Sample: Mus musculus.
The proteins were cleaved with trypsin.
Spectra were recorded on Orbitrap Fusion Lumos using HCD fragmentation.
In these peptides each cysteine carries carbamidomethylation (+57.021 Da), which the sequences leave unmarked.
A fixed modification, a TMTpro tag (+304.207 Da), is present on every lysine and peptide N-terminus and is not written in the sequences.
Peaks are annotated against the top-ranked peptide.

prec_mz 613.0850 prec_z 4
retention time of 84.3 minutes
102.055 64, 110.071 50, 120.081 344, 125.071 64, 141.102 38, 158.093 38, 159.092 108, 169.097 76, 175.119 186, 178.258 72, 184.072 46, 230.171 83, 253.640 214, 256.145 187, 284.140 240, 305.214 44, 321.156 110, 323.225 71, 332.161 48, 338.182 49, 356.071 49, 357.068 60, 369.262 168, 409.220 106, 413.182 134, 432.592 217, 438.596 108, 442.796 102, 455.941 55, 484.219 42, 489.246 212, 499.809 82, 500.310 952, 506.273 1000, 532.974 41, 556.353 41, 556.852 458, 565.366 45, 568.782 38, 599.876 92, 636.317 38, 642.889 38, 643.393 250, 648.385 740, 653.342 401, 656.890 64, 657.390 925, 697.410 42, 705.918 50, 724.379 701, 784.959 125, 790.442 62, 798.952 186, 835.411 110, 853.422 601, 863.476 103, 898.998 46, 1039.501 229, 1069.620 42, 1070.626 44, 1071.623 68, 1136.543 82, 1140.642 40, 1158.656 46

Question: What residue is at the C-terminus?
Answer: Residue: arginine (R).

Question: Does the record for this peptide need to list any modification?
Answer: None to report.

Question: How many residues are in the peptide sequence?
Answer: The peptide is 15 residues long.

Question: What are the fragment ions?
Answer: y1 = 175.119 | y2 = 338.182 | y3 = 409.220 | y4 = 506.273 | y4++ = 253.640 | y5 = 653.342 | y6 = 724.379 | y7 = 853.422 | y8 = 1039.501 | y9 = 1136.543 | y9++ = 568.782 | b1++ = 369.262 | b2++ = 442.796 | b3++ = 500.310 | b4++ = 556.852 | b6++ = 657.390 | b7++ = 705.918 | b8++ = 798.952 | b9++ = 863.476 | b10++ = 898.998 | y1-NH3 = 158.093 | y2-NH3 = 321.156 | y4-NH3 = 489.246 | y5-NH3 = 636.317 | y7-H2O = 835.411 | b6-H2O++ = 648.385 | b7-NH3++ = 697.410 | b8-NH3++ = 790.442 | int. PA-CO = 141.102 | int. PA = 169.097 | int. PW-CO = 256.145 | int. PW = 284.140 | int. PAY = 332.161 | int. PWE = 413.182 | int. PWEA = 484.219 | immonium E = 102.055 | immonium F = 120.081 | immonium W = 159.092 | whole tag = 305.214

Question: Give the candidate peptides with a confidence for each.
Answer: {"KFDLNSPWEAFPAYR": "firm, 99%"}

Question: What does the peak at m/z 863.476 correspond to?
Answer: m/z 863.476 is identified as b9++, representing the first 9 residues (KFDLNSPWE), charge 2+.